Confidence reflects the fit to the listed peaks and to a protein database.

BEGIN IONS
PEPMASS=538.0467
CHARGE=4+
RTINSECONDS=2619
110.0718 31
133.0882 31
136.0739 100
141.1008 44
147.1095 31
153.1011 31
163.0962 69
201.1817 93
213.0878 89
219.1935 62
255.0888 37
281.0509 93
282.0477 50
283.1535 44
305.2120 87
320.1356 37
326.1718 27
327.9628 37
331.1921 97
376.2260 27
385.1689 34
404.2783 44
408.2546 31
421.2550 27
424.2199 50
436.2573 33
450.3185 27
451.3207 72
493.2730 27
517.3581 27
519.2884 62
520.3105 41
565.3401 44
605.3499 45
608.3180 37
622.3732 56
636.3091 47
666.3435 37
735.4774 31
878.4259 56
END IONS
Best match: [iTRAQ8plex]-MTEPDIFYILGNK[iTRAQ8plex] - very high
Chemical formula: C85[13C]14H157N21[15N]2O27S; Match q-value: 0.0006; Protein match: Transcriptional regulator (TEU_06550, A0A097QU52); Location: 1-13
Peak labels: 136.0739 [Y immonium], 305.2120 [whole tag], 451.3207 [y1], 519.2884 [b2-H2O], 622.3732 [y3], 878.4259 [b5], 636.3091 [int. PDIFY], 605.3499 [y3-NH3], 666.3435 [b3], 436.2573 [b1], 408.2546 [a1], 735.4774 [y4], 326.1718 [int. PDI]

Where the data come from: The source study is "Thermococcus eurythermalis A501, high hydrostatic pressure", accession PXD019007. Species sampled: Thermococcus eurythermalis. Cells lysed in urea/thiourea/CHAPS, reduced, alkylated, acetone precipitated, trypsin digested, 8-plex iTRAQ labelled, pooled, SCX fractionated into 20 fractions; nano-LC C18 35 min gradient, TripleTOF 5600 IDA. Sample details: strain: A501; material: cells; medium: Thermococcales rich medium; genome: CP008887-CP008888. Protease for the digest: trypsin. Instrument of acquisition: TripleTOF 5600.